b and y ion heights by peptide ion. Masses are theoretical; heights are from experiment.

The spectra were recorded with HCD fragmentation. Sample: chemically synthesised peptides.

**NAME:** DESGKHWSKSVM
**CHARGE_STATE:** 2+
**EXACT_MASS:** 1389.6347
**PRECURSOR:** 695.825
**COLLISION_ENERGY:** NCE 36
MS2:
- 150.058/60 <y1>
- 245.077/100 <b2>
- 249.127/47 <y2>
- 332.109/14 <b3>
- 336.159/7 <y3>
- 389.130/6 <b4>
- 437.716/14 <y7²⁺>
- 464.254/32 <y4>
- 517.225/5 <b5>
- 528.249/59 <b9²⁺>
- 530.274/8 <y9²⁺>
- 551.286/33 <y5>
- 571.765/89 <b10²⁺>
- 573.790/23 <y10²⁺>
- 621.299/60 <b11²⁺>
- 638.311/21 <y11²⁺>
- 654.284/21 <b6>
- 737.365/19 <y6>
- 840.363/30 <b7>
- 874.424/24 <y7>
- 927.396/26 <b8>
- 1002.519/7 <y8>
- 1055.490/21 <b9>
- 1059.540/6 <y9>
- 1142.522/7 <b10>

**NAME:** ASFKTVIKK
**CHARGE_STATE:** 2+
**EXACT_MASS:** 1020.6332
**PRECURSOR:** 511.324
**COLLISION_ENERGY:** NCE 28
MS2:
- 147.113/100 <y1>
- 159.076/12 <b2>
- 275.208/38 <y2>
- 388.292/12 <y3>
- 432.289/75 <y7²⁺>
- 475.805/62 <y8²⁺>
- 535.287/12 <b5>
- 588.408/75 <y5>
- 634.356/38 <b6>
- 716.503/50 <y6>
- 747.440/88 <b7>
- 863.571/38 <y7>
- 875.535/38 <b8>

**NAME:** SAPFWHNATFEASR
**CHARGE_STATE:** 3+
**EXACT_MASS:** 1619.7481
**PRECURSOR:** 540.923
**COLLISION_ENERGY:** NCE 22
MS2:
- 159.076/14 <b2>
- 305.153/2 <y5²⁺>
- 333.188/5 <y3>
- 462.231/7 <y4>
- 609.299/9 <y5>
- 609.786/7 <y10²⁺>
- 683.320/9 <y11²⁺>
- 710.347/7 <y6>
- 731.847/100 <y12²⁺>

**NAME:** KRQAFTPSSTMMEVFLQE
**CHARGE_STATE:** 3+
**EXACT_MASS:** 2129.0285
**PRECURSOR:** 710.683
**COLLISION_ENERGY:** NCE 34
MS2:
- 148.060/100 <y1>
- 276.119/64 <y2>
- 285.203/4 <b2>
- 366.711/3 <b6²⁺>
- 389.203/14 <y3>
- 484.299/3 <b4>
- 502.270/3 <b9²⁺>
- 536.271/4 <y4>
- 552.793/12 <b10²⁺>
- 618.314/28 <b11²⁺>
- 631.367/9 <b5>
- 683.834/23 <b12²⁺>
- 732.415/14 <b6>
- 748.355/73 <b13²⁺>
- 797.889/46 <b14²⁺>
- 829.468/4 <b7>
- 871.424/15 <b15²⁺>
- 916.500/3 <b8>
- 927.966/3 <b16²⁺>
- 1235.620/3 <b11>

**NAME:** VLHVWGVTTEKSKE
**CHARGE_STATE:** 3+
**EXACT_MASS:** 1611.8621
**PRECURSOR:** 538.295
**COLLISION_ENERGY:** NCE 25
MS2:
- 148.060/100 <y1>
- 213.160/22 <b2>
- 350.219/44 <b3>
- 361.190/22 <y6²⁺>
- 411.714/33 <y7²⁺>
- 449.287/22 <b4>
- 582.798/44 <y10²⁺>
- 632.333/56 <y11²⁺>
- 692.388/22 <b6>
- 700.862/78 <y12²⁺>
- 721.373/22 <y6>
- 733.412/22 <b13²⁺>
- 791.456/11 <b7>
- 822.420/22 <y7>